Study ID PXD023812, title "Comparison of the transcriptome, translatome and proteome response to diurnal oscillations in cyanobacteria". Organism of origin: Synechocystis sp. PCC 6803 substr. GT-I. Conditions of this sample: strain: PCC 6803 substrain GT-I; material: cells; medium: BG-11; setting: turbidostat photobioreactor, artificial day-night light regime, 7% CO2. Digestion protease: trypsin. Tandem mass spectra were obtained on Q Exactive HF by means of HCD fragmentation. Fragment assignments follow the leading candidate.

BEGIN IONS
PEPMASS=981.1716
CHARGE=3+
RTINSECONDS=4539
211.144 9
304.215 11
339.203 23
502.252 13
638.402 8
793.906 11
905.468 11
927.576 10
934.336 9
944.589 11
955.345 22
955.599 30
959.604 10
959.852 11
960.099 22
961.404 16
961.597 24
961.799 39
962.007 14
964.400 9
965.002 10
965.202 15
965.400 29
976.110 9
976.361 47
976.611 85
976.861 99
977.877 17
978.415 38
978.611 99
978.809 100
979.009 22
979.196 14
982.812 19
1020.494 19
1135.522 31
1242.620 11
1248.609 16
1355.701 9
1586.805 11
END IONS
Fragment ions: 793.906 y15++; 905.468 y9+; 1020.494 y10+; 1135.522 y11+; 1242.620 b10+; 1248.609 y12+; 1355.701 b11+; 1586.805 y15+
Call: WLVC[Carbamidomethyl]LLDDQVLPLQIDN[Deamidated]GSTTLVGDR (prob. 60%)